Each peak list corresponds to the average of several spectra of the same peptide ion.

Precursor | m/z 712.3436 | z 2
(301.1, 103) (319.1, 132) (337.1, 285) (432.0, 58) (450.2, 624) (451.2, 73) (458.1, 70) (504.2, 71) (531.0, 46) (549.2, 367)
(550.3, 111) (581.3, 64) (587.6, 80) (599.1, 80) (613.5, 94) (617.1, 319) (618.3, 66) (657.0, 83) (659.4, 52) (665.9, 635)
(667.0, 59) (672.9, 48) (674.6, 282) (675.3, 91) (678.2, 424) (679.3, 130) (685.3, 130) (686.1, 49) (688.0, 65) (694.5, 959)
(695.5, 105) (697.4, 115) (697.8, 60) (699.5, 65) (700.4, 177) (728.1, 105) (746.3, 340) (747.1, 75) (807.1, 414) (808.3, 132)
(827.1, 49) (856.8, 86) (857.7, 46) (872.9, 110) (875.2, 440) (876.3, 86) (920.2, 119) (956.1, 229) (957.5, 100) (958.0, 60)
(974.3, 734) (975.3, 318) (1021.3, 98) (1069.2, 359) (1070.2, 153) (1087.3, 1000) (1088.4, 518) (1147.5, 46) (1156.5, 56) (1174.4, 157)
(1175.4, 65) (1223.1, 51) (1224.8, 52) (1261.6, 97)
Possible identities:
- SLSDTLEEVLSSSG (very high, 99%)
Theoretical neutral mass: 1422.6726 Da | Matched intensity: 59% | Protein: Uncharacterized protein YqjD (yqjD, P64581) | Protein's organism: Escherichia coli | Residues whose order the peaks leave open: S1-D4, S13-G14
Interpreted peaks:
337.1 → y4
450.2 → y5
549.2 → y6
678.2 → y7
807.1 → y8
920.2 → y9
1021.3 → y10
504.2 → b5
617.1 → b6
746.3 → b7
875.2 → b8
974.3 → b9
1087.3 → b10
1174.4 → b11
1261.6 → b12
319.1 → y4-H2O
432.0 → y5-H2O
531.0 → y6-H2O
599.1 → b6-H2O
728.1 → b7-H2O
1156.5 → b11-H2O
451.2 → y5 isotope
550.3 → y6 isotope
679.3 → y7 isotope
876.3 → b8 isotope
975.3 → b9 isotope
1088.4 → b10 isotope
1175.4 → b11 isotope

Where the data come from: Sample species: Escherichia coli. Fragmented using CID. Expect fragment mass errors of up to 0.5 m/z.